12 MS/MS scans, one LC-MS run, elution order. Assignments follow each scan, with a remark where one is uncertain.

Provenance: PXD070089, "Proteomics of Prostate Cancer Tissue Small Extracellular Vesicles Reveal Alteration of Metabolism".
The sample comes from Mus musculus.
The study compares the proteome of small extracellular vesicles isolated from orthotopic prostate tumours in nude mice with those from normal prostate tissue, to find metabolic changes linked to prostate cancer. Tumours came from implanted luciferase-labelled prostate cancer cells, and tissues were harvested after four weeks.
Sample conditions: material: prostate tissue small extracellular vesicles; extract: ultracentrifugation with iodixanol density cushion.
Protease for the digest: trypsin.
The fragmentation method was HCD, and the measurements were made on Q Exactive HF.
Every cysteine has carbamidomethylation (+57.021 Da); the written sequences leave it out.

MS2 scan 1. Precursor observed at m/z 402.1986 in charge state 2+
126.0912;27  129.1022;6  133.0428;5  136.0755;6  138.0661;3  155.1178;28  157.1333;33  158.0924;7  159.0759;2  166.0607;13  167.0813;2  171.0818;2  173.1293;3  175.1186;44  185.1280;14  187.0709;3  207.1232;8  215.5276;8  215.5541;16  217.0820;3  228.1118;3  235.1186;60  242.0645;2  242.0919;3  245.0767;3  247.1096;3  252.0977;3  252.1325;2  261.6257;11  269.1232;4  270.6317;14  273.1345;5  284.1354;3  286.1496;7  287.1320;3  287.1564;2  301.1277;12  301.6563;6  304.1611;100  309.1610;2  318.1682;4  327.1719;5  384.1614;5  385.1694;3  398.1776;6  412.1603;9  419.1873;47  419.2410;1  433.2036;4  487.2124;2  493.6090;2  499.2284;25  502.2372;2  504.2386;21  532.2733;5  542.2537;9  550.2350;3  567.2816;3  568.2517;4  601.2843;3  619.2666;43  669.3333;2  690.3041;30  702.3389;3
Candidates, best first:
  LADAEER (confidence 99%)
Calculated monoisotopic mass: 802.3821 Da; Error: +0.7 ppm; Termini: one end was not made by the enzyme
Fragment annotation: a2 157.1333, y1-NH3 158.0924, internal-AD-CO 159.0759, y1 175.1186, b2 185.1280, internal-AD 187.0709, y2-H2O 286.1496, y2-NH3 287.1320, y2 304.1611, y3 433.2036, y4-NH3 487.2124, y4 504.2386, y5 619.2666, y6 690.3041

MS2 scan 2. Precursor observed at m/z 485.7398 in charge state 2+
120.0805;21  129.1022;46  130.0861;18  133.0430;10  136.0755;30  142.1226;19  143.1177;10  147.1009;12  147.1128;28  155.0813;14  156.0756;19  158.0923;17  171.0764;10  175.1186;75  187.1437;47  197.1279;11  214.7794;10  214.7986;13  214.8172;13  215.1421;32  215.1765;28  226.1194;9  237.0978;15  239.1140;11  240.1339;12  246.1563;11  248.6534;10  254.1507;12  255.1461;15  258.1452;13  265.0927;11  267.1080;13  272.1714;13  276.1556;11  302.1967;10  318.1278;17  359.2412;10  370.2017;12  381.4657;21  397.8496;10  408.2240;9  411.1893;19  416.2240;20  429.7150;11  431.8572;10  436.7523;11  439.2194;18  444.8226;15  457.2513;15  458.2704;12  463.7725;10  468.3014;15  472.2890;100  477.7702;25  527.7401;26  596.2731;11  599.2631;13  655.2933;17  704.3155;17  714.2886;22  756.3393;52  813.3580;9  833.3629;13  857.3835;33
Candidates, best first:
  ITTSEYEK (confidence 99%)
Calculated monoisotopic mass: 969.4655 Da; Error: -0.5 ppm; Termini: one end was not made by the enzyme
Fragment annotation: y1-H2O 129.1022, y1-NH3 130.0861, Y immonium 136.0755, y1 147.1128, a2 187.1437, b2-H2O 197.1279, b2 215.1421, y2-H2O 258.1452, y2 276.1556, internal-TSE 318.1278, y3 439.2194, y5 655.2933, y6 756.3393, y7 857.3835

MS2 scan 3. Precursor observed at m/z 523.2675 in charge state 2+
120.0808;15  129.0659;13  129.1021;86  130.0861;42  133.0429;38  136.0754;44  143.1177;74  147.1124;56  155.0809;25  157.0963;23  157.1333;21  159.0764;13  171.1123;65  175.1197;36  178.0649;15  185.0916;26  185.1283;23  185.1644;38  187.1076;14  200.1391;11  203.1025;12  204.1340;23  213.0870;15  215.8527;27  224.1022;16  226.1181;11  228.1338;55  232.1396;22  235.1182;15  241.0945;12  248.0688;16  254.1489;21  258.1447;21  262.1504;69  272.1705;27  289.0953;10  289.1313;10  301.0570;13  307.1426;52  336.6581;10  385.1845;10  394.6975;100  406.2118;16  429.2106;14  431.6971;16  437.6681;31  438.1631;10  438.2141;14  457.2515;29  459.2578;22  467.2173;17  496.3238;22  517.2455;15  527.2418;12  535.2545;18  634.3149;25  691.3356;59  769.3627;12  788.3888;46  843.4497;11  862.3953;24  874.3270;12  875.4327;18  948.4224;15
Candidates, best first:
  VASPGGSIDSR (confidence 99%)
Calculated monoisotopic mass: 1044.5200 Da; Error: +0.4 ppm; Termini: one end was not made by the enzyme
Fragment annotation: a2 143.1177, b2 171.1123, y1 175.1197, b3 258.1447, y2 262.1504, y8(2+) 394.6975, y9-H2O(2+) 429.2106, y9(2+) 438.2141, internal-PGGSID 527.2418, y6 634.3149, y7 691.3356, y8 788.3888

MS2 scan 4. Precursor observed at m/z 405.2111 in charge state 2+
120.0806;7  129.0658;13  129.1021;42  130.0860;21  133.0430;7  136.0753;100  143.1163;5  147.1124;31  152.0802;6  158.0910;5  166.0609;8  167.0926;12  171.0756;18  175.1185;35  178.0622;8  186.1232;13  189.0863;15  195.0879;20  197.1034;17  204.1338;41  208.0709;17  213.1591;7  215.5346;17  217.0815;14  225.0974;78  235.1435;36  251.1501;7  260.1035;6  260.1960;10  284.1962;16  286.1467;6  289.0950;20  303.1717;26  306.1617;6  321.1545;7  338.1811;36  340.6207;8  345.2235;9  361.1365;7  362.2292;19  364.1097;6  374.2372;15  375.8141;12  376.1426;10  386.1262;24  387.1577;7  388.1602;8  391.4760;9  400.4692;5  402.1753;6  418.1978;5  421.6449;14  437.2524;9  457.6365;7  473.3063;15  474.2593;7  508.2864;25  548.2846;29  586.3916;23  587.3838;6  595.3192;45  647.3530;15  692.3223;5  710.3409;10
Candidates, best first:
  VSDGLYR (confidence 60%)
Fragment annotation: Y immonium 136.0753, y1-NH3 158.0910, y1 175.1185, y2-NH3 321.1545, y2 338.1811, y4 508.2864, y6 710.3409

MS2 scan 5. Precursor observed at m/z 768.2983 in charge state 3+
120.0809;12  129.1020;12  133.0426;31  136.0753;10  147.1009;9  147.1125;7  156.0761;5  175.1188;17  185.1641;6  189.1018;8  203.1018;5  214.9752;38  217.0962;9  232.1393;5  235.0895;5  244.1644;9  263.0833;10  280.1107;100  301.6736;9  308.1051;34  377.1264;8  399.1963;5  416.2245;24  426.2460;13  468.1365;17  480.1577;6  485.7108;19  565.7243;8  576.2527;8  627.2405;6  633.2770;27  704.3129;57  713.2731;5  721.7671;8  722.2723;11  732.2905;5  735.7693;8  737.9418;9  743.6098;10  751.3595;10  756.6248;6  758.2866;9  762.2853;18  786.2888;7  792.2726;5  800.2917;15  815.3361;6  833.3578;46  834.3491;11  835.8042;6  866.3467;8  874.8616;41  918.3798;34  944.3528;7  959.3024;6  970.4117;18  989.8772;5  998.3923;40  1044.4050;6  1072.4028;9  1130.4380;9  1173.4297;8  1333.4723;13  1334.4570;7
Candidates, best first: none found

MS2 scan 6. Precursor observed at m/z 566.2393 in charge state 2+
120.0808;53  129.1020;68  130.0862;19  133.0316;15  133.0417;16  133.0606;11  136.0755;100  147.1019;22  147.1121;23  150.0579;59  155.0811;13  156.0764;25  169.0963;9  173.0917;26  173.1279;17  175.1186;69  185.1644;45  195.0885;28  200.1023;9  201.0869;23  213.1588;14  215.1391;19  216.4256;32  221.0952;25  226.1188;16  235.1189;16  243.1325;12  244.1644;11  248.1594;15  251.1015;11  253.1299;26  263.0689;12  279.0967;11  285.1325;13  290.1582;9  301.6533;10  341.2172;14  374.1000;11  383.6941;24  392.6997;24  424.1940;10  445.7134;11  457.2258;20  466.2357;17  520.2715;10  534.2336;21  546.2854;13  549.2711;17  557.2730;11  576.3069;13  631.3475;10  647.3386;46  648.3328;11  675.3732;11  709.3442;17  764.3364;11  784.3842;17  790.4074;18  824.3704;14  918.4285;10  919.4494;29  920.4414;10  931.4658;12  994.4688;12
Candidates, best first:
  YDKIEDM[+15.9949]AM (confidence 75%)
Fragment annotation: Y immonium 136.0755, y1 150.0579, y2 221.0952, a2 251.1015, b2 279.0967, b4 520.2715, parent-CH4SO(2+) 534.2336, b6 764.3364

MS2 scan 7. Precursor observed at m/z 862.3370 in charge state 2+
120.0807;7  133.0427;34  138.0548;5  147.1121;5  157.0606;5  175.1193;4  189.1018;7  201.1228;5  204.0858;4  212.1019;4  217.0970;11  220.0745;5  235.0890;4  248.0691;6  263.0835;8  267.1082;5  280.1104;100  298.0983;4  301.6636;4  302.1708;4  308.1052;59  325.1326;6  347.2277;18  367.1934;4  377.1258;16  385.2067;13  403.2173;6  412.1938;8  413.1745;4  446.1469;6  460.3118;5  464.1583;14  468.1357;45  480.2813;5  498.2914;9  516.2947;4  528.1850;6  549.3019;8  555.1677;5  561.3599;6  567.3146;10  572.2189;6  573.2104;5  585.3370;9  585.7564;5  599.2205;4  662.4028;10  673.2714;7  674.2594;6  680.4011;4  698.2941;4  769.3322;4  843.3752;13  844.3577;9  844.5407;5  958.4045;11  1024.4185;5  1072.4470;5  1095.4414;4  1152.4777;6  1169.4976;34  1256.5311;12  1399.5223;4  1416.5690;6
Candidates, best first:
  CFCSPNNGLTCHEAG (confidence 99%)
Calculated monoisotopic mass: 1722.6549 Da; Error: +2.7 ppm; Termini: one end was not made by the enzyme
Fragment annotation: F immonium 120.0807, a1 133.0427, internal-PN 212.1019, internal-CS-CO 220.0745, internal-CS 248.0691, internal-HE 267.1082, a2 280.1104, internal-CH 298.0983, b2 308.1052, y4 413.1745, b3 468.1357, internal-TCHE 528.1850, b4 555.1677, y5 573.2104, y6 674.2594, y7-H2O 769.3322, y8 844.3577, y9 958.4045, y10 1072.4470, y11-NH3 1152.4777, y11 1169.4976, y12 1256.5311, y13-NH3 1399.5223, y13 1416.5690

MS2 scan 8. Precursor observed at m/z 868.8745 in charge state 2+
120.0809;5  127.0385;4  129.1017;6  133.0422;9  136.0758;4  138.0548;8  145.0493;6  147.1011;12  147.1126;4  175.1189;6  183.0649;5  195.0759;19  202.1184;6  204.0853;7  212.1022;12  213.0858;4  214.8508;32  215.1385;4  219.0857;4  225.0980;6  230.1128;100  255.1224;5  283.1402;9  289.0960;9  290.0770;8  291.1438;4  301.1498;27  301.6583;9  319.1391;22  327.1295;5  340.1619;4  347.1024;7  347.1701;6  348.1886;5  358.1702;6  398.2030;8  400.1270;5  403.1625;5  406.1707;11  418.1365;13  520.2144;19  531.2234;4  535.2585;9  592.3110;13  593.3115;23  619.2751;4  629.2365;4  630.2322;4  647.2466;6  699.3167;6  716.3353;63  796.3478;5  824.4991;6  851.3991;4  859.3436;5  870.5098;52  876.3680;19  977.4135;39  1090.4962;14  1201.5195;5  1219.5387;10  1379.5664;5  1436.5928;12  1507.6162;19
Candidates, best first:
  TQAGCEITCPVNSHY (confidence 99%)
Calculated monoisotopic mass: 1735.7294 Da; Error: +2.9 ppm; Termini: one end was not made by the enzyme
Fragment annotation: C(cam) immonium 133.0422, Y immonium 136.0758, a2 202.1184, b2-H2O 212.1022, b2-NH3 213.0858, internal-IT 215.1385, internal-SH 225.0980, b2 230.1128, b3-H2O 283.1402, internal-AGC 289.0960, b3 301.1498, y2 319.1391, b4-H2O 340.1619, internal-GCE 347.1024, b4 358.1702, internal-PVNS 398.2030, internal-CEI 403.1625, y3 406.1707, internal-AGCE 418.1365, y4 520.2144, internal-PVNSH 535.2585, b6-H2O 629.2365, b6 647.2466, y6 716.3353, y7-NH3 859.3436, y7 876.3680, y8 977.4135, y9 1090.4962, y10-H2O 1201.5195, y10 1219.5387, y11 1379.5664, y12 1436.5928, y13 1507.6162

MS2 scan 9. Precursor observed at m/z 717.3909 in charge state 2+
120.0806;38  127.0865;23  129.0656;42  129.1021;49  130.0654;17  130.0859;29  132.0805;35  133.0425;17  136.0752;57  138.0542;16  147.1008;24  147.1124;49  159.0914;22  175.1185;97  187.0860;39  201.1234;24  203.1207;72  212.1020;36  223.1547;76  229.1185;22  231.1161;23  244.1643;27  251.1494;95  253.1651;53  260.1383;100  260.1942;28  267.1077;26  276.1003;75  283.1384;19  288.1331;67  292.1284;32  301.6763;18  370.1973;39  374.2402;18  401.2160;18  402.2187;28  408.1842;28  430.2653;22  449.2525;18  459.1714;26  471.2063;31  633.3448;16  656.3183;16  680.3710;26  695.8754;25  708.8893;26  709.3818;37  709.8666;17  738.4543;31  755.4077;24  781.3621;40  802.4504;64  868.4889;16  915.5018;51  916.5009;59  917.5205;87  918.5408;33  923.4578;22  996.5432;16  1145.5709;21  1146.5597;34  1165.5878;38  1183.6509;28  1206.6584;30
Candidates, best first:
  HLHEPAVLYNLK (confidence 45%)
Fragment annotation: y1-H2O 129.1021, y1-NH3 130.0859, Y immonium 136.0752, y1 147.1124, a2 223.1547, b2 251.1494, y2 260.1942, b3-H2O 370.1973, y3 374.2402, b8(2+) 449.2525, parent-NH3(2+) 708.8893, y10 1183.6509

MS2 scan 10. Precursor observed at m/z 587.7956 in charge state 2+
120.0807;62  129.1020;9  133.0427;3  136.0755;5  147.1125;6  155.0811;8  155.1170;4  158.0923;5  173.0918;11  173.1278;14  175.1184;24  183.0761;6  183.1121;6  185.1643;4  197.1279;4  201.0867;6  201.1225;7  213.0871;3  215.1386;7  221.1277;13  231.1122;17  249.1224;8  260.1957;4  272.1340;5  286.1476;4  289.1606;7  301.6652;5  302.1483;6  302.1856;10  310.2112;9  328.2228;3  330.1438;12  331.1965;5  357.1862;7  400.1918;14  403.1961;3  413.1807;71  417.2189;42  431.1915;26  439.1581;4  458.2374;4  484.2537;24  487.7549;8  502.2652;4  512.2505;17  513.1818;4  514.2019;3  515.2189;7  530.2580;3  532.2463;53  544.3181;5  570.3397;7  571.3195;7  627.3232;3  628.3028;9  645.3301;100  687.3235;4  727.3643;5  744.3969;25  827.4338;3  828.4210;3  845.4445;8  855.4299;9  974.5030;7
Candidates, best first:
  EAFT[-18.0106]VIDQNR (confidence 25%)
Fragment annotation: F immonium 120.0807, internal-T[-18.0106]V-CO 155.1170, y1-NH3 158.0923, a2 173.0918, y1 175.1184, b2-H2O 183.0761, internal-T[-18.0106]V 183.1121, b2 201.0867, internal-FT[-18.0106] 231.1122, y2-NH3 272.1340, y2 289.1606, internal-AFT[-18.0106] 302.1483, b3-H2O 330.1438, y3-NH3 400.1918, a4 403.1961, b4-H2O 413.1807, y3 417.2189, b4 431.1915, y8(2+) 487.7549, a5 502.2652, b5-H2O 512.2505, y4-NH3 515.2189, b5 530.2580, y4 532.2463, y5-H2O 627.3232, y5-NH3 628.3028, y5 645.3301, y6-NH3 727.3643, y6 744.3969, y7 827.4338, y8 974.5030

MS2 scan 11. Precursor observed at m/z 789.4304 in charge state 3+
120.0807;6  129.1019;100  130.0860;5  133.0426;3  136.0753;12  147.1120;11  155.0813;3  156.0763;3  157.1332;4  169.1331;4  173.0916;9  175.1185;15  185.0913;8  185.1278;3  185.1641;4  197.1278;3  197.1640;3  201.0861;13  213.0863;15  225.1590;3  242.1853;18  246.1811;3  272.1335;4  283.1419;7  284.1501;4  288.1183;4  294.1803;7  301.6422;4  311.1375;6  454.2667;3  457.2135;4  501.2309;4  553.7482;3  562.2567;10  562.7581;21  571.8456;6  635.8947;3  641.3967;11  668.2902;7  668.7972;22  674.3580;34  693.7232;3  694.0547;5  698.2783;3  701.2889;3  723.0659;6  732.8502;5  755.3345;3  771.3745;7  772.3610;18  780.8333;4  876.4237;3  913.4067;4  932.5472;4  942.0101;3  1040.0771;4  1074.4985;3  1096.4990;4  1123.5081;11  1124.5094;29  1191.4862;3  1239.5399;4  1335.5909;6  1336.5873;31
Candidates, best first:
  AESPVFVQTDKPIYKPGQIVK plus a sodium ion in place of a proton (+21.982 Da), site not determined (confidence 40%)
Fragment annotation: F immonium 120.0807, y1-H2O 129.1019, y1-NH3 130.0860, Y immonium 136.0753, y1 147.1120, a2 173.0916, b2 201.0861, y2 246.1811, b3 288.1183, y10(2+) 571.8456, y11(2+) 635.8947, y6 641.3967, y18(3+) 693.7232, y18(3+) iso1 694.0547, y8 932.5472, y16(2+) 942.0101, y18(2+) 1040.0771, b10 1096.4990

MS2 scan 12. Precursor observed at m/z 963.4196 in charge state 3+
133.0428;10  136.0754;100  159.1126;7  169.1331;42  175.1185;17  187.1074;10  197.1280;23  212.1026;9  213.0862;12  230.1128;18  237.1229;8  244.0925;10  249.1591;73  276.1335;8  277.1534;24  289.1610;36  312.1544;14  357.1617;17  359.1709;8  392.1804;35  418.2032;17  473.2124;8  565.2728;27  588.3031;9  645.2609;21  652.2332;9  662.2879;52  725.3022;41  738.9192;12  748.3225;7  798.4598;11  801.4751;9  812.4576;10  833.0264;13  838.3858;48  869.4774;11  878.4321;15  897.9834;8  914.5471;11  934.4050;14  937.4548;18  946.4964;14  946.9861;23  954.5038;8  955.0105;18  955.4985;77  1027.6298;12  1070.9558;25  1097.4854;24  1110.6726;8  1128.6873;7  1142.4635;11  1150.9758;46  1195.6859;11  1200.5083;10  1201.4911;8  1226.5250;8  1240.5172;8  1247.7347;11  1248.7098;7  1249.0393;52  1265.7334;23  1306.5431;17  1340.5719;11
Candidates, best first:
  IYDPVCGTDGITYANECVLCFENR with a sodium ion in place of a proton (+21.982 Da) (unlocalised) (confidence 90%)
Fragment annotation: C(cam) immonium 133.0428, Y immonium 136.0754, internal-PV-CO 169.1331, y1 175.1185, internal-PV 197.1280, internal-DP 213.0862, internal-NE 244.0925, a2 249.1591, b2 277.1534, y2 289.1610, internal-DPV 312.1544, b3 392.1804, y3 418.2032, y4 565.2728, b5 588.3031, internal-PVCGTD[+21.9819] 652.2332, y5 725.3022, y21(3+) 833.0264, y6 838.3858, y7 937.4548, y18(2+) 1070.9558, y8 1097.4854, y19-NH3(2+) 1142.4635, y19(2+) 1150.9758, y20(2+) 1200.5083, y9 1226.5250, y21-NH3(2+) 1240.5172, y21(2+) 1249.0393, y22(2+) 1306.5431, y10 1340.5719